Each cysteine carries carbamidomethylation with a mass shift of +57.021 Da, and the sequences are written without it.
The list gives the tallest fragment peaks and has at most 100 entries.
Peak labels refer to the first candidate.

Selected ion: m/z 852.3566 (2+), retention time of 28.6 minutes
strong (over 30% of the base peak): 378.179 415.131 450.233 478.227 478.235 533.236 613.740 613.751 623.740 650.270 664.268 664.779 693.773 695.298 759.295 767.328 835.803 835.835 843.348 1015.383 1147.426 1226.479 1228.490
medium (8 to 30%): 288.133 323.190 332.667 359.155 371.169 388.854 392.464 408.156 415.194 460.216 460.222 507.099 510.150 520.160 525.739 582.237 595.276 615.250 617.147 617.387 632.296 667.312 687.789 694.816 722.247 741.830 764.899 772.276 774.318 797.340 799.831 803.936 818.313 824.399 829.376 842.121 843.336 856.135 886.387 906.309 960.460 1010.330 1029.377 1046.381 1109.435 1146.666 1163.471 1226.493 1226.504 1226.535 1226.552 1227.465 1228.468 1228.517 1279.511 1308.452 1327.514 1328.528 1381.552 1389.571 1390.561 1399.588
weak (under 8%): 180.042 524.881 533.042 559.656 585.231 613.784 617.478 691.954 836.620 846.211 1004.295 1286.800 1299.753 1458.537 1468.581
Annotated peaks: {"595.276": "y5", "829.376": "y7 +YA", "415.194": "y7^2", "1226.479": "y10 +PY[+79.9663]G", "613.740": "y10^2", "664.268": "y11^2 +T", "478.227": "b5", "818.313": "b7 +PY[+79.9663]", "1109.435": "b10 +GYA", "288.133": "b3-H2O", "460.222": "b5-H2O", "450.233": "a5", "843.348": "precursor-H2O^2"}
Proposed sequence: ASFATPY[+79.9663]GYAM[+15.9949]ETAK
How sure: strong, 90%
Alternatives: none in contention
Formula: C73H107N16O27PS | Error: +2.1 ppm | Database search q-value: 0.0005 | Protein's organism: Homo sapiens | Observed mass: 1702.699 Da

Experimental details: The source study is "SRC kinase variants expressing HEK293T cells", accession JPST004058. The sample was prepared from Homo sapiens. Sample conditions: strain: HEK293T; material: cell lysate; extract: TiO2 phosphopeptide enrichment. Digest: trypsin.